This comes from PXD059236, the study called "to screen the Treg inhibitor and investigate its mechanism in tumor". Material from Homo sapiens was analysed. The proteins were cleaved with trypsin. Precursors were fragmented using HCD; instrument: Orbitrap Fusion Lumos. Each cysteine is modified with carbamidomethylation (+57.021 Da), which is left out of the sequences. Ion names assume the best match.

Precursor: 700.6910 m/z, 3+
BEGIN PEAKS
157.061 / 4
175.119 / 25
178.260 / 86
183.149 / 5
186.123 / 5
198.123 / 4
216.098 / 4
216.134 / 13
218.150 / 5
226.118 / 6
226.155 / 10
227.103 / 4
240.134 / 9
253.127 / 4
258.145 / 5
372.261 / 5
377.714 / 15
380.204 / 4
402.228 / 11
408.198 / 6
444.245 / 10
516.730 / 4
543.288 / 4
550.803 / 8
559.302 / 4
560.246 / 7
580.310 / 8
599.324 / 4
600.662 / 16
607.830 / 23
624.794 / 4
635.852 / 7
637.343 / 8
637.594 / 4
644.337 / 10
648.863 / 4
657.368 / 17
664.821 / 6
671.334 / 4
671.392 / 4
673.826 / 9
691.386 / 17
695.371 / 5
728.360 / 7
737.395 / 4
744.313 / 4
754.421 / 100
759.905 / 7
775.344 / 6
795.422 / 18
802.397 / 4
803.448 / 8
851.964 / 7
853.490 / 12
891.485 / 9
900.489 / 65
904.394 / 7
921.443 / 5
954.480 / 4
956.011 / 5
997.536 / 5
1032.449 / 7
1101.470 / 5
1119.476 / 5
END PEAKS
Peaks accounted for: {"175.119": "y1", "657.368": "y5", "754.421": "y6", "377.714": "y6 2+", "853.490": "y7", "408.198": "b4", "775.344": "b7", "904.394": "b8", "1032.449": "b9", "516.730": "b9 2+", "1119.476": "b10", "560.246": "b10 2+", "673.826": "b12 2+", "543.288": "y4-NH3", "737.395": "y6-NH3", "253.127": "b3-H2O", "1101.470": "b10-H2O", "664.821": "b12-H2O 2+", "954.480": "b17-H2O 2+", "380.204": "a4", "580.310": "internal PPEQK"}
Proposed sequence: AAQHHTEEQSKVPPEQKR, probability 0.99
Formula: C88H142N30O30
Monoisotopic mass: 2099.0508 Da
Explained intensity: 36%
Cleavages seen: 9 of 17
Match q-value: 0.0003
Precursor neutral mass: 2099.051 Da
Stretches of unproven order: A1-H4, H5-E7, P14-K17